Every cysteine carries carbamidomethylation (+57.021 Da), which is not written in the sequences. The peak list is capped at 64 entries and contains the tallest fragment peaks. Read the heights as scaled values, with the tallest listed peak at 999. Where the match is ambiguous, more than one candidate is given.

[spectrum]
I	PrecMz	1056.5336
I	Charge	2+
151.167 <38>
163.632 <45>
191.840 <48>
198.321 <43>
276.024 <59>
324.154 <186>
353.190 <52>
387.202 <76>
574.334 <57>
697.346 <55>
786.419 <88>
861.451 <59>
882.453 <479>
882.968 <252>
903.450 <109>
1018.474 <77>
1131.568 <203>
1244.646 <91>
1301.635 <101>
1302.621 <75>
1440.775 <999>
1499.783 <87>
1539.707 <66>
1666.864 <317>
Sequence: SFGGPPEPVLLDTSSIQPDR
ID confidence: 0.90
Mods: none
Calculated monoisotopic mass: 2111.0535 Da
Specificity: one end was not made by the enzyme
Interpreted peaks:
| m/z | ion |
|---|---|
| 324.154 | int. PPE |
| 387.202 | y3 |
| 882.453 | y16^2 |
| 903.450 | y8 |
| 1018.474 | y9 |
| 1131.568 | y10 |
| 1244.646 | y11 |
| 1440.775 | y13 |
| 1666.864 | y15 |

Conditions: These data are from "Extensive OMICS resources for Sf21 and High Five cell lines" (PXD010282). The study's record names Spodoptera frugiperda and Trichoplusia ni. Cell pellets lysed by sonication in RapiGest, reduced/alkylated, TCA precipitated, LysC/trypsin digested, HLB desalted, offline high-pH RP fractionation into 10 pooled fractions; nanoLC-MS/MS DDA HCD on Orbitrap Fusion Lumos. The sample was digested using trypsin. Processing: isotope clusters collapsed and converted to charge 1; other peaks left as measured.